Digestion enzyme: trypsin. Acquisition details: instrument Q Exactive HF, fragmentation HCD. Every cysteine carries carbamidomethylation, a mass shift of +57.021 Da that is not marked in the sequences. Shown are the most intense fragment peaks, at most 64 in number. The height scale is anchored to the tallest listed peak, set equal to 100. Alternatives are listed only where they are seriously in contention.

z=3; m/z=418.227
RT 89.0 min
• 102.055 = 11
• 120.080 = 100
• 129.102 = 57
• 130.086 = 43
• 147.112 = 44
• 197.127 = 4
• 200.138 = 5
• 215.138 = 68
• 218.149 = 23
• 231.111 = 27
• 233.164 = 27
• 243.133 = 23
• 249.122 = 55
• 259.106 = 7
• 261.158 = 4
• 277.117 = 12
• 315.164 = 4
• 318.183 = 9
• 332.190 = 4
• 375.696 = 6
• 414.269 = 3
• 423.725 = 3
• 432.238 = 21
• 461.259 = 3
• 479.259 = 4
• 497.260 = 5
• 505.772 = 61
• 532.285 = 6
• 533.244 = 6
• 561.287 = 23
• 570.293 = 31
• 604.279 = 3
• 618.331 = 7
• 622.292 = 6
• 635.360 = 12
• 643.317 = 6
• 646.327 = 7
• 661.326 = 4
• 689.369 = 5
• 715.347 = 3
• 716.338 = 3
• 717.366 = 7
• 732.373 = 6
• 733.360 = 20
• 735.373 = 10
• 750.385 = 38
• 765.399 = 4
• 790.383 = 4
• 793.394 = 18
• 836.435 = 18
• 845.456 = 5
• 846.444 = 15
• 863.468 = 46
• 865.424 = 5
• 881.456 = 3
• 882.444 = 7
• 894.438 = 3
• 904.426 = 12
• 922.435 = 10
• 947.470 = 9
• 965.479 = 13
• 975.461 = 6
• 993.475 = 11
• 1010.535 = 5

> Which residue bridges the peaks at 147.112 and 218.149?
A gap of 71.037 fits alanine (A), residue mass 71.037.

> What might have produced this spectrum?
IEFLDRFNAK
Certainty: 0.99

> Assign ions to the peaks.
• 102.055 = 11 [immonium E]
• 120.080 = 100 [immonium F]
• 129.102 = 57 [y1-H2O]
• 130.086 = 43 [y1-NH3]
• 147.112 = 44 [y1]
• 197.127 = 4 [unknown]
• 200.138 = 5 [y2-H2O]
• 215.138 = 68 [a2]
• 218.149 = 23 [y2]
• 231.111 = 27 [unknown]
• 233.164 = 27 [int(FL-CO)]
• 243.133 = 23 [b2]
• 249.122 = 55 [int(EF-CO)]
• 259.106 = 7 [int(EF-H2O)]
• 261.158 = 4 [int(FL)]
• 277.117 = 12 [int(EF)]
• 315.164 = 4 [y3-NH3]
• 318.183 = 9 [y5²⁺]
• 332.190 = 4 [y3]
• 375.696 = 6 [y6²⁺]
• 414.269 = 3 [unknown]
• 423.725 = 3 [y7-NH3²⁺]
• 432.238 = 21 [y7²⁺]
• 461.259 = 3 [unknown]
• 479.259 = 4 [y4]
• 497.260 = 5 [y8-NH3²⁺]
• 505.772 = 61 [y8²⁺]
• 532.285 = 6 [int(FLDR)]
• 533.244 = 6 [int(DRFN)]
• 561.287 = 23 [y9-H2O²⁺]
• 570.293 = 31 [y9²⁺]
• 604.279 = 3 [unknown]
• 618.331 = 7 [y5-NH3]
• 622.292 = 6 [unknown]
• 635.360 = 12 [y5]
• 643.317 = 6 [unknown]
• 646.327 = 7 [unknown]
• 661.326 = 4 [unknown]
• 689.369 = 5 [unknown]
• 715.347 = 3 [unknown]
• 716.338 = 3 [unknown]
• 717.366 = 7 [unknown]
• 732.373 = 6 [y6-H2O]
• 733.360 = 20 [y6-NH3]
• 735.373 = 10 [unknown]
• 750.385 = 38 [y6]
• 765.399 = 4 [unknown]
• 790.383 = 4 [unknown]
• 793.394 = 18 [unknown]
• 836.435 = 18 [unknown]
• 845.456 = 5 [y7-H2O]
• 846.444 = 15 [y7-NH3]
• 863.468 = 46 [y7]
• 865.424 = 5 [unknown]
• 881.456 = 3 [unknown]
• 882.444 = 7 [unknown]
• 894.438 = 3 [unknown]
• 904.426 = 12 [unknown]
• 922.435 = 10 [unknown]
• 947.470 = 9 [unknown]
• 965.479 = 13 [unknown]
• 975.461 = 6 [unknown]
• 993.475 = 11 [unknown]
• 1010.535 = 5 [y8]